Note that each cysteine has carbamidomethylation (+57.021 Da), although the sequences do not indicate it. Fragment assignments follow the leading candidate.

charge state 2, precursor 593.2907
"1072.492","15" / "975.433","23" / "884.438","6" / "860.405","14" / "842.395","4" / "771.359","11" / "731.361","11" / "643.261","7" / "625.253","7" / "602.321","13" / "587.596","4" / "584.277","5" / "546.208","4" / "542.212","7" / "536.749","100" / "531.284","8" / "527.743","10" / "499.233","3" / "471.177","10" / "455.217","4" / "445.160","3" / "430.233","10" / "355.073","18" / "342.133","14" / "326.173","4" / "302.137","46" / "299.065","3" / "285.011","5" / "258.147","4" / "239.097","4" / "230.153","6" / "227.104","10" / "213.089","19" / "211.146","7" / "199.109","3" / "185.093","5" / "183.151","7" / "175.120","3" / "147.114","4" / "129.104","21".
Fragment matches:
302.14	y3 +PEG
430.23	y4 +K
531.28	y5 +T
602.32	y6 +A
731.36	y7 +E
860.41	y8 +E
975.43	y9 +D
1072.49	y10 +P
536.75	y10^2
211.15	b2 +IP
326.17	b3 +D
455.22	b4 +E
884.44	b8
842.40	y8-H2O
527.74	y10-H2O^2
183.15	a2
185.09	internal-PD-CO
199.11	internal-PE-CO
213.09	internal-PD
227.10	internal-PE
230.15	internal-TK
342.13	internal-PDE
445.16	internal-DEEA
471.18	internal-PDEE
542.21	internal-PDEEA
643.26	internal-PDEEAT
Rank 1: IPDEEATKPEG, secure, 99%
PTMs: none | Chemical formula: C50H80N12O21 | Calculated monoisotopic mass: 1184.5561 Da | Mass error: +9.1 ppm | Matched intensity: 79% | Bond coverage: 8 of 10 | Organism: Homo sapiens | Measured neutral mass: 1184.567 Da | Stretches of unproven order: P9-G11

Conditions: Sample: Homo sapiens. How were the ions fragmented? By HCD.